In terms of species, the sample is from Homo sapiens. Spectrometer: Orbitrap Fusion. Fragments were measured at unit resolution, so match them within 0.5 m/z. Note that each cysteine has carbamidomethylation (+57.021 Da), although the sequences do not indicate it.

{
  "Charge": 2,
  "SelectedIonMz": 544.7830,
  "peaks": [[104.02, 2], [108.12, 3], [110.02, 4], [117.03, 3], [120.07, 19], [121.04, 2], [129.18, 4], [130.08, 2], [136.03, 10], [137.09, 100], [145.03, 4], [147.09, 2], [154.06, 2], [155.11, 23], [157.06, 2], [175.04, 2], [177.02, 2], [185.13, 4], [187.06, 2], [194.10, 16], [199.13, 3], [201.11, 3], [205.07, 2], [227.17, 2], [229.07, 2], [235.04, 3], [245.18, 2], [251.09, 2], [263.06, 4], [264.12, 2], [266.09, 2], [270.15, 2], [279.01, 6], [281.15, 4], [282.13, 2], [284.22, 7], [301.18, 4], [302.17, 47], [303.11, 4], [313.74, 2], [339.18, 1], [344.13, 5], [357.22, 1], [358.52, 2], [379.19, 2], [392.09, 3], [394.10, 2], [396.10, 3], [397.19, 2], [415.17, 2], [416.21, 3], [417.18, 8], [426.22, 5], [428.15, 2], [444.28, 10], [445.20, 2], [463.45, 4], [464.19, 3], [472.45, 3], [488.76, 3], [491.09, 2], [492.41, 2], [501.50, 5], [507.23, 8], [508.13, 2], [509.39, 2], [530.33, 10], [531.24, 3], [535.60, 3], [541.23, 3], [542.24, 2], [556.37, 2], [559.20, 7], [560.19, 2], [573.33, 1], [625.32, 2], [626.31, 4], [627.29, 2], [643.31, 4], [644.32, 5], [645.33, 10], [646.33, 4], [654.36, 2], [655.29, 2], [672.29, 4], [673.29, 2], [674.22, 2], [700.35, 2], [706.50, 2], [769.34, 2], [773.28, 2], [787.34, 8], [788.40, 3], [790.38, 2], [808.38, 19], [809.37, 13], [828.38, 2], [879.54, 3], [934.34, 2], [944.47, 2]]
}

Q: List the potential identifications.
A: SGK(+8)YDLDFK(+8)
Probability correct: 99%
Not ruled out: none

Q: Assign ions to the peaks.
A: 155.11 y1; 302.17 y2; 417.18 y3; 530.33 y4; 645.33 y5; 808.38 y6; 944.47 y7; 145.03 b2; 281.15 b3; 444.28 b4; 559.20 b5; 672.29 b6; 787.34 b7; 137.09 y1-H2O; 284.22 y2-H2O; 263.06 b3-H2O; 426.22 b4-H2O; 541.23 b5-H2O; 654.36 b6-H2O; 117.03 a2; 416.21 a4; 644.32 a6; 120.07 imm. F; 136.03 imm. Y; 445.20 b4 isotope; 560.19 b5 isotope; 646.33 y5 isotope; 673.29 b6 isotope; 788.40 b7 isotope

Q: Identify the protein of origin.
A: Alpha-enolase (ENO1, P06733), residues 254 to 262.

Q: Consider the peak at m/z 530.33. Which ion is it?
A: The identity of the m/z 530.33 peak is y4: the last 4 residues (LDFK), charge 1+.